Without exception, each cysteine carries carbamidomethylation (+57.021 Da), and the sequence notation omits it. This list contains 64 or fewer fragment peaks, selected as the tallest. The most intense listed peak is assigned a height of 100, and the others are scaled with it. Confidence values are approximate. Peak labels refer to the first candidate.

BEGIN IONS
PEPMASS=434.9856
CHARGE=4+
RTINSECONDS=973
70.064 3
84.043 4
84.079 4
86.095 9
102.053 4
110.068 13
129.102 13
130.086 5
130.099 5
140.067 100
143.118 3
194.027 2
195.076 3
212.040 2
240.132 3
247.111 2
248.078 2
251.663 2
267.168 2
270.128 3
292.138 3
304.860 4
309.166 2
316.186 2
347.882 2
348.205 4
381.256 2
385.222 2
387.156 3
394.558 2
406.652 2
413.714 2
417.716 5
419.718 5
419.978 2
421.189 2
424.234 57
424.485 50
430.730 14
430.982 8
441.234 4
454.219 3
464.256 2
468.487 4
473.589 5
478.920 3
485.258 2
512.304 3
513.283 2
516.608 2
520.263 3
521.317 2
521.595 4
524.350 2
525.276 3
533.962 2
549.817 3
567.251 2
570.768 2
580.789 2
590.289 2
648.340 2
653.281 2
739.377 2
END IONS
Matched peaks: -
Call: no confident match
Measured neutral mass: 1735.913 Da

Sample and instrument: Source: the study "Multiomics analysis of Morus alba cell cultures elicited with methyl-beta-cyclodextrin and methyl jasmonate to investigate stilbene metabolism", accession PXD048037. The sample analysed here came from Morus alba. Conditions of this sample: material: suspension culture cells; extract: total protein, phenol extraction, tryptic digest. Enzyme used for proteolysis: trypsin. Tandem mass spectra were obtained on 6550 iFunnel Q-TOF LC/MS by means of CID fragmentation.